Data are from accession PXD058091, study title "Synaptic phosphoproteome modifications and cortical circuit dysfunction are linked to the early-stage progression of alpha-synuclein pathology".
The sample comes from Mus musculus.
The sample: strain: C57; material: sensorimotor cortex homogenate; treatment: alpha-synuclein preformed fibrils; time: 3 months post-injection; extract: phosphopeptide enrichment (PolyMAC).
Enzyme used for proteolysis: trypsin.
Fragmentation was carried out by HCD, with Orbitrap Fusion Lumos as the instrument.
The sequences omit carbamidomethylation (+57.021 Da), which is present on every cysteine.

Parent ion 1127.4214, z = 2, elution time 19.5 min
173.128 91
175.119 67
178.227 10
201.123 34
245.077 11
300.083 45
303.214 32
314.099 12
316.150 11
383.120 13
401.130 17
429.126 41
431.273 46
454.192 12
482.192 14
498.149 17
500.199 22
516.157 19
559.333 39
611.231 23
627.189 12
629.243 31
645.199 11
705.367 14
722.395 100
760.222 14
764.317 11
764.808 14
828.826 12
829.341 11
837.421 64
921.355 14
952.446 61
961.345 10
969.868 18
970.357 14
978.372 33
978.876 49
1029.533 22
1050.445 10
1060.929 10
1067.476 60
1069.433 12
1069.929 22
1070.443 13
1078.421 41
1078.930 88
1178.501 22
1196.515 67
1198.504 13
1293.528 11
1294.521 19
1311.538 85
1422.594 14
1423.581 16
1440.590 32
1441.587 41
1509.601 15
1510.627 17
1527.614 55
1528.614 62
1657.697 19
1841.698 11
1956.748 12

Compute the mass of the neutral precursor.
2252.828 Da, i.e. (m/z − 1.00728) × 2.

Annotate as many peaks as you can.
a2 at 173.128 | y1 at 175.119 | b2 at 201.123 | int DE at 245.077 | y2 at 303.214 | b3 at 316.150 | y3 at 431.273 | b5-H3PO4 at 500.199 | y4 at 559.333 | b6-H3PO4 at 629.243 | y5-NH3 at 705.367 | y5 at 722.395 | y12^2 at 764.317 | y13^2 at 828.826 | y6 at 837.421 | y7 at 952.446 | y16-H3PO4^2 at 978.372 | y16-H3PO4^2 isotope at 978.876 | y8-NH3 at 1050.445 | y8 at 1067.476 | precursor-H3PO4^2 at 1078.421 | precursor-H3PO4^2 isotope at 1078.930 | y9-H2O at 1178.501 | y9 at 1196.515 | y10-H2O at 1293.528 | y10-NH3 at 1294.521 | y10 at 1311.538 | y11 at 1440.590 | y11 isotope at 1441.587 | y12-H2O at 1509.601 | y12 at 1527.614 | y12 isotope at 1528.614

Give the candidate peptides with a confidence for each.
- SLDS[Phospho]DESEDEDDDYQQKR, 99%

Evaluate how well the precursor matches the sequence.
+2.3 ppm, based on a calculated m/z of 1127.4188.

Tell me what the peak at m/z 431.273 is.
m/z 431.273 is due to y3, that is, the last 3 residues (QKR), charge 1+.

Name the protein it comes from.
28 kDa heat- and acid-stable phosphoprotein (Pdap1, Q3UHX2), residues 57 to 74.

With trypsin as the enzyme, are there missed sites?
missed=1; after K17.